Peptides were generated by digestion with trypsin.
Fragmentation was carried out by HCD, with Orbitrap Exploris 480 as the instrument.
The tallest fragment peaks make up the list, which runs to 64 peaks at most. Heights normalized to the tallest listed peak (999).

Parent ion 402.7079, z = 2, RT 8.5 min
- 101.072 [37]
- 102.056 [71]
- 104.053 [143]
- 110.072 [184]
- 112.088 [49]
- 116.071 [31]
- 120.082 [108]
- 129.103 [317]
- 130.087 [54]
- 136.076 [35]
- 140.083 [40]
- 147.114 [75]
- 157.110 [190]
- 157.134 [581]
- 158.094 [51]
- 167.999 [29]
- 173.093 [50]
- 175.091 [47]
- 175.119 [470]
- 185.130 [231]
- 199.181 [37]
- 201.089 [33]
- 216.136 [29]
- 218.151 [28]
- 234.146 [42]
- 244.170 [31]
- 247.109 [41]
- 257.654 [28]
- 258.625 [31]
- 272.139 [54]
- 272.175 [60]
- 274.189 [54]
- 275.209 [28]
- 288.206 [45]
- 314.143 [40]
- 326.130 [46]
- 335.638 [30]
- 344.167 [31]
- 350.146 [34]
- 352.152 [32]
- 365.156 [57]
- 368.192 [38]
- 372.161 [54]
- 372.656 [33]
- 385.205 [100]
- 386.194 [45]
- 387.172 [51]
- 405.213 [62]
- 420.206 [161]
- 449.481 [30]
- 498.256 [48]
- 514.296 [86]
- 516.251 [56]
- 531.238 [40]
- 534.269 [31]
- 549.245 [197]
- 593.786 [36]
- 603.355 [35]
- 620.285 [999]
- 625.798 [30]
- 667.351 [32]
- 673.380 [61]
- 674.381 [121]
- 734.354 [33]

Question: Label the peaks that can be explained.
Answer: 175.119: y1+ | 420.206: y3+ | 549.245: y4+ | 620.285: y5+ | 185.130: b2+ | 516.251: b5+ | 157.110: y1-H2O+ | 158.094: y1-NH3+ | 272.139: y2-NH3+ | 531.238: y4-H2O+ | 157.134: a2+ | 173.093: internal AE-CO | 201.089: internal AE | 102.056: immonium E | 104.053: immonium M | 112.088: immonium R-NH3

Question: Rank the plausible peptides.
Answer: ALAEMNR
ID confidence: secure, 98%

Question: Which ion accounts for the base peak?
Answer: Peak at m/z 620.285, assigned y5+: the last 5 residues (AEMNR), charge 1+.

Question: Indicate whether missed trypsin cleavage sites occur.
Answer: No site was missed.

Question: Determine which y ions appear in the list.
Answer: y1, y3, y4 and y5.

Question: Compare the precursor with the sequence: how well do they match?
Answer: The calculated m/z equals 402.7053; accordingly, the error equals +6.5 ppm.